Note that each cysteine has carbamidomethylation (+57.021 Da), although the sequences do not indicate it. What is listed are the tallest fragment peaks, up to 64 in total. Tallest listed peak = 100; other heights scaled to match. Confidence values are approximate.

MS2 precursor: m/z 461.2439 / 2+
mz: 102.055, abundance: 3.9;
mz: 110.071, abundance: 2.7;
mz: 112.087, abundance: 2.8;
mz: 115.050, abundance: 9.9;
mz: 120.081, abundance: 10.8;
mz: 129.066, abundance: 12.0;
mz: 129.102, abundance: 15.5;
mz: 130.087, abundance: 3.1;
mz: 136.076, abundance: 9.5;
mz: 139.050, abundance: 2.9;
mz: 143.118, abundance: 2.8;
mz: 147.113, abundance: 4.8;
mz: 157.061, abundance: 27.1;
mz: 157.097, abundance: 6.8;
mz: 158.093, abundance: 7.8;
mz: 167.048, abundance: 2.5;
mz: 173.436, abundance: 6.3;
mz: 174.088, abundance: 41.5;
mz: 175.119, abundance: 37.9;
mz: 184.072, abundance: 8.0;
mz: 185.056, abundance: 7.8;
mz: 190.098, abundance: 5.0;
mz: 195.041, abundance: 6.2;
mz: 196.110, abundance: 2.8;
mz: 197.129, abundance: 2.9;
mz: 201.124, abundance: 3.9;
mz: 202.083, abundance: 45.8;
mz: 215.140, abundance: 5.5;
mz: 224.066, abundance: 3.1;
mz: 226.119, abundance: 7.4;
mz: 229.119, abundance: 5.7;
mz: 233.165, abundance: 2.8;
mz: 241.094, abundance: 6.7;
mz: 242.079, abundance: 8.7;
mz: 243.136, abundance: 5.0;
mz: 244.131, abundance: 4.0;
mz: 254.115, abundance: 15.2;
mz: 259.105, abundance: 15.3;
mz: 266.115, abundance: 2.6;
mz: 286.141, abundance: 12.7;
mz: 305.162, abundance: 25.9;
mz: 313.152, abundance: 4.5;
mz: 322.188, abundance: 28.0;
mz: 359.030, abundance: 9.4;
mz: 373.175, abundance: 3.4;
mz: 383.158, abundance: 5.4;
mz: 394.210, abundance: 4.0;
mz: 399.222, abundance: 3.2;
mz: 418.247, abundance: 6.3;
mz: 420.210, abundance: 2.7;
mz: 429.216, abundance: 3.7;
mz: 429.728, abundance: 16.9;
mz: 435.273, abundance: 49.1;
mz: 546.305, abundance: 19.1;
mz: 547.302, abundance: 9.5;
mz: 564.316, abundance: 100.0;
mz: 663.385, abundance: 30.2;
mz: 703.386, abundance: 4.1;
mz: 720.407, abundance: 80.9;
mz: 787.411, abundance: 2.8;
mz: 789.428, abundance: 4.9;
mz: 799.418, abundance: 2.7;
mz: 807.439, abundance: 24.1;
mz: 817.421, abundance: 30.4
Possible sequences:
#1 NSGVEIFR - almost certain
Chemical formula: C40H64N12O13; Theoretical neutral mass: 920.4716 Da; Precursor error: +1.8 ppm; Explained intensity: 75%; Bond coverage: 7 of 7; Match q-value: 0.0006; Protein: Met-10+ like-protein (HMPREF0397_0168, D5RAD3); Observed mass: 920.473 Da
Assignments:
imm. E: 102.055
imm. R-NH3: 112.087
imm. F: 120.081
internal-GV-CO: 129.102
internal-GV: 157.097
y1-NH3: 158.093
a2: 174.088
y1: 175.119
b2-H2O: 184.072
b2-NH3: 185.056
internal-VE-CO: 201.124
b2: 202.083
internal-EI-CO: 215.140
internal-SGV-H2O: 226.119
internal-VE: 229.119
b3-H2O: 241.094
b3-NH3: 242.079
internal-EI: 243.136
internal-SGV: 244.131
b3: 259.105
internal-GVE: 286.141
y2-NH3: 305.162
y2: 322.188
internal-SGVE: 373.175
internal-GVEI: 399.222
y3-NH3: 418.247
y3: 435.273
y4-H2O: 546.305
y4: 564.316
y5: 663.385
y6-NH3: 703.386
y6: 720.407
y7-H2O: 789.428
y7: 807.439

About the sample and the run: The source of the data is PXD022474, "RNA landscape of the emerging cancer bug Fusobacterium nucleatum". Organism: Fusobacterium nucleatum subsp. nucleatum ATCC 23726. Conditions of this sample: strain: ATCC 23726. Peptides were produced with trypsin as the protease. How were the spectra acquired? On Orbitrap Fusion, using HCD.